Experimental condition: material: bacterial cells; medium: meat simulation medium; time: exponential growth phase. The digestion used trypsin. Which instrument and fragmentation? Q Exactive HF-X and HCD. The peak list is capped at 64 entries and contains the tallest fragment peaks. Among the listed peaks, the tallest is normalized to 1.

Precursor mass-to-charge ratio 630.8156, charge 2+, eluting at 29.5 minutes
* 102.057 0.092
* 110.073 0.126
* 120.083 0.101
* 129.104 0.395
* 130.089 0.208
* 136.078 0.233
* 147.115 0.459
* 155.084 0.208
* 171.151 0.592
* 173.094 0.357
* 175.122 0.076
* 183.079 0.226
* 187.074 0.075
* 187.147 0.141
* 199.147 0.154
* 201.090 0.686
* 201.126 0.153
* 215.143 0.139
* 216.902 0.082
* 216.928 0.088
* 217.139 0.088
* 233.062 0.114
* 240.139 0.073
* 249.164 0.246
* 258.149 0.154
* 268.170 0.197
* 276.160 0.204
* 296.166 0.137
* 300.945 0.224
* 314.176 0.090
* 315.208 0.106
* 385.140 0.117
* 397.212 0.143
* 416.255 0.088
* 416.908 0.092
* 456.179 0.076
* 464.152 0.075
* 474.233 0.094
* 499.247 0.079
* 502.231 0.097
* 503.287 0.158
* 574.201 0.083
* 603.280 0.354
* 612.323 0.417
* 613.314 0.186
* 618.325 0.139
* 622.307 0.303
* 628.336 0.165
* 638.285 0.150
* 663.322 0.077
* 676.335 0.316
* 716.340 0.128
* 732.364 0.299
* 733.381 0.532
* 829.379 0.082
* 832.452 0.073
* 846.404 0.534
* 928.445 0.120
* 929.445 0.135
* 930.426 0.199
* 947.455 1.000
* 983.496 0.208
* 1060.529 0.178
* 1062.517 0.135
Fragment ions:
ion	m/z
a1+	102.057
y1-H2O+	129.104
y1-NH3+	130.089
y1+	147.115
a2+	173.094
b2-H2O+	183.079
internal IT-CO	187.147
b2+	201.090
internal IT	215.143
y2-H2O+	258.149
y2+	276.160
b3-H2O+	296.166
b3+	314.176
b4-H2O+	397.212
y8++	474.233
y4+	503.287
y5+	618.325
prec-NH3++	622.307
y6+	732.364
y7-NH3+	829.379
y7+	846.404
y8-H2O+	929.445
y8-NH3+	930.426
y8+	947.455
y9+	1060.529
Possible sequences:
1. EAITNNDNIEK: 99%
Modifications: none; Monoisotopic mass: 1259.5994 Da; Intensity explained: 50%; Bonds covered: 8 of 10; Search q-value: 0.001; Protein's organism: Leuconostoc gasicomitatum; Neutral mass: 1259.617 Da; Termini: one end was not made by the enzyme; Stretches of unproven order: E1-A2, N8-I9